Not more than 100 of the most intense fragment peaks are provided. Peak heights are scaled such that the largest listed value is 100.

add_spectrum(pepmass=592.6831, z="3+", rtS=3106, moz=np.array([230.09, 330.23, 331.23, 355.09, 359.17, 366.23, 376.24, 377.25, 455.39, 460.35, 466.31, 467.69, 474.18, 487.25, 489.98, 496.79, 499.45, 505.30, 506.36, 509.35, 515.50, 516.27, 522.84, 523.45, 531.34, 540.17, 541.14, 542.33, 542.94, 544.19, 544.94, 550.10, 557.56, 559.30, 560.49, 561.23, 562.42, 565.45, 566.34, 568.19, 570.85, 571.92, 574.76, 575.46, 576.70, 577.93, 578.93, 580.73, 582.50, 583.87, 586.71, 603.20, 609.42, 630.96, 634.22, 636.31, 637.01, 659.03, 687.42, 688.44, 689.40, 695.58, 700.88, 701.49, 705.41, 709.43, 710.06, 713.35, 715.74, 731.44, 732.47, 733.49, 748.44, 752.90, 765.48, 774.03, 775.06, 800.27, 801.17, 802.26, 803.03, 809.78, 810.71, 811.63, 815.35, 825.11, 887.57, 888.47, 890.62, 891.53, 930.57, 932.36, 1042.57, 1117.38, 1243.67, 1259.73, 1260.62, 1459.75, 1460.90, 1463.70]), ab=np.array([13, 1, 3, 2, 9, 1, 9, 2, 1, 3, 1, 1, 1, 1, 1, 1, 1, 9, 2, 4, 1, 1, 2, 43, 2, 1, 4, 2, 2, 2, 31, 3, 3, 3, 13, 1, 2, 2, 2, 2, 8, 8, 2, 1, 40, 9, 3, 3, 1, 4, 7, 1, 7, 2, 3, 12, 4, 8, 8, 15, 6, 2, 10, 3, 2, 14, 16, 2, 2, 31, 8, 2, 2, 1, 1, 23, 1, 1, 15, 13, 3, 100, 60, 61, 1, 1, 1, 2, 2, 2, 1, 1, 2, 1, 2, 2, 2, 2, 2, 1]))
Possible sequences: {"[TMT6plex]-ETVEK[TMT6plex]PEEK[TMT6plex]": 0.99}
Explained intensity: 30% | Measured neutral mass: 1775.027 Da | Order not fixed by the main ion series: none
Peak annotations: 331.23 a1 | 359.17 b1 | 376.24 y1 | 377.25 y1 iso1 | 460.35 b2 | 505.30 y2 | 506.36 y2 iso1 | 523.45 b5^2 | 544.94 y5^2 | 559.30 b3 | 586.71 precursor-18^3 | 609.42 y6^2 | 634.22 y3 | 636.31 b7^2 | 659.03 y7^2 | 688.44 b4 | 689.40 b4 iso1 | 709.43 y8^2 | 731.44 y4 | 732.47 y4 iso1

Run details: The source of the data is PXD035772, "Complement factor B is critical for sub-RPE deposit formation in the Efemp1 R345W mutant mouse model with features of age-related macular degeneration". Species of origin: Mus musculus. The proteins underwent trypsin digestion. How were the spectra acquired? On Orbitrap Fusion Lumos, using CID. Expect fragment mass errors of up to 0.5 m/z.